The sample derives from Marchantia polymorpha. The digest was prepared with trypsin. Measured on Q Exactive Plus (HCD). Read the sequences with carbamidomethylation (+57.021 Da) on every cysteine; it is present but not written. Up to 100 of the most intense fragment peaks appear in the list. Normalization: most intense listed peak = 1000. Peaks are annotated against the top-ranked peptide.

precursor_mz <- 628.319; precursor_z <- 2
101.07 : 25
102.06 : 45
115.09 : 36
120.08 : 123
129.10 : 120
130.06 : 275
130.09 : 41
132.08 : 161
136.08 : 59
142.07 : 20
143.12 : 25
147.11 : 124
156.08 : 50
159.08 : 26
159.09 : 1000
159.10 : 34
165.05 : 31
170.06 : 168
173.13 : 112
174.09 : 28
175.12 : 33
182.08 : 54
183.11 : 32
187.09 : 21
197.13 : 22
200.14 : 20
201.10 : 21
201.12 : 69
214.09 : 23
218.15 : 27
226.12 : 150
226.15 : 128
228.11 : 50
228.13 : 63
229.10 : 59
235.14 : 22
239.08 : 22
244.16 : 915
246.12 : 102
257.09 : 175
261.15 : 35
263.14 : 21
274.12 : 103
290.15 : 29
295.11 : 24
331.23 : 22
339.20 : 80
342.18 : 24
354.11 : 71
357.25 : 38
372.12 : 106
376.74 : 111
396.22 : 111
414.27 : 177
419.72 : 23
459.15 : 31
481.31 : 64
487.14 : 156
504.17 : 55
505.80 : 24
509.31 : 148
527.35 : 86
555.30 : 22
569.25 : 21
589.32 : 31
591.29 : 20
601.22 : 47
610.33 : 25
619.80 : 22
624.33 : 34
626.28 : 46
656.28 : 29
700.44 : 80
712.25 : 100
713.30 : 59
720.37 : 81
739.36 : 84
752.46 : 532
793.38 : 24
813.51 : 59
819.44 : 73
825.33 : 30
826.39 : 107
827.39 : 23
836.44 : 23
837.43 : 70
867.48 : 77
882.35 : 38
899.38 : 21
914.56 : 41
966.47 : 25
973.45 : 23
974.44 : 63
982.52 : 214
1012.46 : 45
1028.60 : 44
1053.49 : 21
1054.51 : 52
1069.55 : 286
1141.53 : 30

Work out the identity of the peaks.
101.07 -> imm Q, 129.10 -> y1-H2O, 130.09 -> y1-NH3, 147.11 -> y1, 159.09 -> imm W, 226.12 -> int. PQ, 226.15 -> y2-H2O, 244.16 -> y2, 246.12 -> a2, 274.12 -> b2, 339.20 -> int. PQL, 357.25 -> y3, 376.74 -> y7++, 396.22 -> int. PQLG, 414.27 -> y4, 504.17 -> b4, 509.31 -> int. PQLGI, 527.35 -> y5, 601.22 -> b5, 619.80 -> parent-NH3++, 712.25 -> b6-NH3, 752.46 -> y7, 825.33 -> b7-NH3, 867.48 -> y8, 882.35 -> b8-NH3, 982.52 -> y9, 1069.55 -> y10

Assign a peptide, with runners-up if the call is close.
1) WSDDPQLGIPK - firm
Likely also present: INNTLGQALLAK (2+), giving 218.15 -> y2, 228.13 -> b2, 331.23 -> y3, 342.18 -> b3, 813.51 -> y8, 914.56 -> y9, 1028.60 -> y10